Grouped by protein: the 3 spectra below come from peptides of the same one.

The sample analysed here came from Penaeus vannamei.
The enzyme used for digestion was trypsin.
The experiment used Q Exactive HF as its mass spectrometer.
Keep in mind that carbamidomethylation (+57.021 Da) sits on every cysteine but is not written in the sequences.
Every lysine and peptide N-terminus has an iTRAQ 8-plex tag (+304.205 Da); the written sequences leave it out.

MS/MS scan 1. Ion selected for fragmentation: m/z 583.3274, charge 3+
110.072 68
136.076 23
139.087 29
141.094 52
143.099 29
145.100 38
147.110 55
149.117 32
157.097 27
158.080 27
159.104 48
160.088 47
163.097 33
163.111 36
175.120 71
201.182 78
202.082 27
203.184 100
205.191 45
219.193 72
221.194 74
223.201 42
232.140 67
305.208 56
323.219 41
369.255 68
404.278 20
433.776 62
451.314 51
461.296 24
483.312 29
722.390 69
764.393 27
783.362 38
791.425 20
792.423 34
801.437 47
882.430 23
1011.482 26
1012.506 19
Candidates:
1) KEVGTTYEGR [firm]
Peak identities:
y1 +R 175.120
y2 +G 232.140
y7 783.362
y8 +V 882.430
y9 +E 1011.482
b1^2 +K 369.255
b2^2 +E 433.776
b3^2 +V 483.312
imm Y 136.076

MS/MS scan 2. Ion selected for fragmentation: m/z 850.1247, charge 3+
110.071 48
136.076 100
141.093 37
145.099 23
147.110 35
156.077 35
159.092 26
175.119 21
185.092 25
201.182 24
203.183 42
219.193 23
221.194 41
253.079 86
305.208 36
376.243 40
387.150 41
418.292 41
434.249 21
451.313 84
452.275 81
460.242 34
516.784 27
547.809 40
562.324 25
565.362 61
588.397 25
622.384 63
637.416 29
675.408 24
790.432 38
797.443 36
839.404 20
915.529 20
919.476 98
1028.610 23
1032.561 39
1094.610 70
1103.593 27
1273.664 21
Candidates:
1) AWLDELASTYPSLCSVK [firm]
Peak identities:
y1 +K 451.313
y3 +SV 637.416
y4 +C 797.443
y7 +PSL 1094.610
y7^2 547.809
b1 +A 376.243
b2 +W 562.324
b3 +L 675.408
b4 +D 790.432
b5 +E 919.476
b6 +L 1032.561
b7 +A 1103.593
b9-18 1273.664
int. PS 185.092
imm Y 136.076
imm W 159.092
intact tag 305.208

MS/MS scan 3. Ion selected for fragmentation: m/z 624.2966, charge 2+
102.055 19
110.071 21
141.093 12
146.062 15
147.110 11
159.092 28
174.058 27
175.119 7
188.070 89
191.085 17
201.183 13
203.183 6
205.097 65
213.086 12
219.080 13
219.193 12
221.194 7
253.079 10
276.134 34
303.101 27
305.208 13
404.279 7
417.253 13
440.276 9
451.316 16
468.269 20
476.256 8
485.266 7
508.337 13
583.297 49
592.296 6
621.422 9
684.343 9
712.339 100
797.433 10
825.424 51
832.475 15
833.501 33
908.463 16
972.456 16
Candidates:
1) YDEIM(ox)AW [firm]
Peak identities:
y1 +W 205.097
y2 +A 276.134
b1 +Y 468.269
b2 +D 583.297
b3 +E 712.339
b4 +I 825.424
b5 +M(ox) 972.456
b5-64 908.463
a1 440.276
a3 684.343
a4 797.433
prec-64^2 592.296
int. M(ox)A-28 191.085
int. M(ox)A 219.080
imm E 102.055
imm W 159.092
intact tag 305.208

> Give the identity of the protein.
Carboxypeptidase B (Q20AS8).

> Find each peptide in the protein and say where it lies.
YDEIMAW (3-9), AWLDELASTYPSLCSVK (8-24), KEVGTTYEGR (24-33).

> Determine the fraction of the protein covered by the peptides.
covered=31; length=296 residues; coverage=10%